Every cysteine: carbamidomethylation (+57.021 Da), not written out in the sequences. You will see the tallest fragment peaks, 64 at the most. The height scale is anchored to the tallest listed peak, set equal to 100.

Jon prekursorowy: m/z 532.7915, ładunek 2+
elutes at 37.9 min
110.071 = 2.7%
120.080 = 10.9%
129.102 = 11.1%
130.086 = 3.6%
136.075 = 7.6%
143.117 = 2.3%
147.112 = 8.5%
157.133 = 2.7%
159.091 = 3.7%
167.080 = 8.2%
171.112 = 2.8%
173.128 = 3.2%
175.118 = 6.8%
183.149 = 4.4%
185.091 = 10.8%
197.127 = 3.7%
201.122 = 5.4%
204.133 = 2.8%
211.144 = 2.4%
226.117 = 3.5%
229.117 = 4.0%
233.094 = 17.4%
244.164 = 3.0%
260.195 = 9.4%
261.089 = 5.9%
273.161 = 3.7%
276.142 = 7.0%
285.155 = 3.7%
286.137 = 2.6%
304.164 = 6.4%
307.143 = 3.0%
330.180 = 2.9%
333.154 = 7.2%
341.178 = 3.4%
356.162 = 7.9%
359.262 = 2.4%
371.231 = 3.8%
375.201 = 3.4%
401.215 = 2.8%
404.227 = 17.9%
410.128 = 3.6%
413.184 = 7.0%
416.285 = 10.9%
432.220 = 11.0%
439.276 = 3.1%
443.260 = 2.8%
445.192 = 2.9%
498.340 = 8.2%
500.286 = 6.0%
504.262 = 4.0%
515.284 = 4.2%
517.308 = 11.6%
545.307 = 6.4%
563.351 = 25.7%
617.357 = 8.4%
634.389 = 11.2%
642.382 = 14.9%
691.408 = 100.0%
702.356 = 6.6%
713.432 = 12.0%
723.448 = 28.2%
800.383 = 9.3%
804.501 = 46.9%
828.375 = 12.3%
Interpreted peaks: 147.112: y1, 260.195: y2, 359.262: y3, 416.285: y4, 563.351: y5, 634.389: y6, 691.408: y7, 261.089: b2, 129.102: y1-H2O, 130.086: y1-NH3, 617.357: y6-NH3, 356.162: b3-H2O, 413.184: b4-H2O, 233.094: a2, 143.117: internal LG-CO, 171.112: internal LG, 304.164: internal FGV, 333.154: internal GAFG, 375.201: internal AFGV, 120.080: imm(F)
Matches:
  EMLGAFGVIK (prob. 99%)
PTMs: none
Elemental formula: C49H81N11O13S
Matched intensity: 45%
Bond coverage: 8 of 9
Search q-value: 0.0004
From protein: Splicing factor U2af large subunit (PPAR00522_LOCUS7038, A0A7S0USS5)
Residues: 302-311
Neutral mass: 1063.568 Da
Residues the ladder does not order: E1-M2

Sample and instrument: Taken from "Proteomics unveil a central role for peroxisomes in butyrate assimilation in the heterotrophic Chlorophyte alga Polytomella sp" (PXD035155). In terms of species, the sample is from Polytomella sp. SAG 198.80. The sample: strain: SAG 198.80; material: cells; medium: HAP medium with acetate (1 gC/L); time: exponential growth phase. Protease: trypsin. These spectra were measured on Q Exactive HF.